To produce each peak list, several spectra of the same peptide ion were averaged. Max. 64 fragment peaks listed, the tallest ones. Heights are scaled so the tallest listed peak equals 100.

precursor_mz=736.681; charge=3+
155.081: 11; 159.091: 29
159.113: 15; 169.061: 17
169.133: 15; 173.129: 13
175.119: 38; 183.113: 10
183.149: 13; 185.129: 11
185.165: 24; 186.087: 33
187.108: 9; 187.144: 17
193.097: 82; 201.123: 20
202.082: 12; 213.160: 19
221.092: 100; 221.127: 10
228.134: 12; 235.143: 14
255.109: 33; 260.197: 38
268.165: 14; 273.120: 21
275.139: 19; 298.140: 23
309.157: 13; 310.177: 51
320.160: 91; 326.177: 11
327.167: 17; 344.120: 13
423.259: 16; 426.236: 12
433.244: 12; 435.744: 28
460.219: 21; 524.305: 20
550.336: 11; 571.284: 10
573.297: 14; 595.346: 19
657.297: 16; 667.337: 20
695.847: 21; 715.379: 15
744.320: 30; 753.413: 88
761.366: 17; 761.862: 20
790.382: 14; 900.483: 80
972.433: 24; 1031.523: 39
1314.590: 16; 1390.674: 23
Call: GYVINSAGGN[Deamidated]DQMFGTATIYK (tentative) or GYVIN[Deamidated]SAGGNDQMFGTATIYK (tentative)
Protein's organism: Escherichia coli
Peak labels (top candidate):
155.081: 11 "none"; 159.091: 29 "none"
159.113: 15 "none"; 169.061: 17 "none"
169.133: 15 "none"; 173.129: 13 "none"
175.119: 38 "none"; 183.113: 10 "none"
183.149: 13 "none"; 185.129: 11 "none"
185.165: 24 "VI-CO internal"; 186.087: 33 "AGG internal"
187.108: 9 "none"; 187.144: 17 "none"
193.097: 82 "a2+"; 201.123: 20 "none"
202.082: 12 "NS internal"; 213.160: 19 "VI internal"
221.092: 100 "b2+"; 221.127: 10 "none"
228.134: 12 "IN internal"; 235.143: 14 "none"
255.109: 33 "NSA-H2O internal"; 260.197: 38 "none"
268.165: 14 "none"; 273.120: 21 "NSA internal"
275.139: 19 "none"; 298.140: 23 "none"
309.157: 13 "none"; 310.177: 51 "y2+"
320.160: 91 "b3+"; 326.177: 11 "none"
327.167: 17 "none"; 344.120: 13 "none"
423.259: 16 "y3+"; 426.236: 12 "none"
433.244: 12 "b4+"; 435.744: 28 "none"
460.219: 21 "none"; 524.305: 20 "y4+"
550.336: 11 "none"; 571.284: 10 "y10-H2O++"
573.297: 14 "none"; 595.346: 19 "y5+"
657.297: 16 "none"; 667.337: 20 "none"
695.847: 21 "none"; 715.379: 15 "none"
744.320: 30 "none"; 753.413: 88 "y7+"
761.366: 17 "none"; 761.862: 20 "none"
790.382: 14 "none"; 900.483: 80 "y8+"
972.433: 24 "none"; 1031.523: 39 "y9+"
1314.590: 16 "none"; 1390.674: 23 "none"

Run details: The sample was sourced from Escherichia coli. The technique used to fragment the peptides was HCD.